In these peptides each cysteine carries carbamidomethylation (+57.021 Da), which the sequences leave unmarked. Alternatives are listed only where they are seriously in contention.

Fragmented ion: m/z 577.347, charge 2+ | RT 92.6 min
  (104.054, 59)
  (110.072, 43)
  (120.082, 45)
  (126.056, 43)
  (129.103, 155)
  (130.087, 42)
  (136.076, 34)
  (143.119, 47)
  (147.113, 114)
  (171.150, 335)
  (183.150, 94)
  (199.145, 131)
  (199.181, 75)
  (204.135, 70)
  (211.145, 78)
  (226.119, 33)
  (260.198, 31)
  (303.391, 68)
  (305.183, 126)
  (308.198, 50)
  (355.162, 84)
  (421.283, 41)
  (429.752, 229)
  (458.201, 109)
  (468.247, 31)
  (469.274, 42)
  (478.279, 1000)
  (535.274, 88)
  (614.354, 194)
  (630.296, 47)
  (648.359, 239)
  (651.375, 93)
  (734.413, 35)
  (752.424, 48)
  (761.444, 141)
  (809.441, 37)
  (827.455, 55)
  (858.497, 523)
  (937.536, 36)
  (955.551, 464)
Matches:
1. VVPPILTETGK 0.99
Theoretical neutral mass: 1152.6754 Da | Explained intensity: 79% | Cleavages seen: 8 of 10 | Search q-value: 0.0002 | Measured neutral mass: 1152.679 Da | Residues the ladder does not order: T7-E8
What each peak is: y1-H2O = 129.103 | y1-NH3 = 130.087 | y1 = 147.113 | a2 = 171.150 | int PI-CO = 183.150 | b2 = 199.145 | y2 = 204.135 | int PI = 211.145 | y3 = 305.183 | int PPI = 308.198 | int PPIL = 421.283 | y8++ = 429.752 | y9-H2O++ = 469.274 | y9++ = 478.279 | y5 = 535.274 | y6 = 648.359 | int PPILTE = 651.375 | y7 = 761.444 | y8 = 858.497 | y9-H2O = 937.536 | y9 = 955.551

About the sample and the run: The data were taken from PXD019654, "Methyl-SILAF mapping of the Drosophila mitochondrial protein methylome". Sample species: Drosophila melanogaster. enzyme=trypsin. Fragmentation: HCD.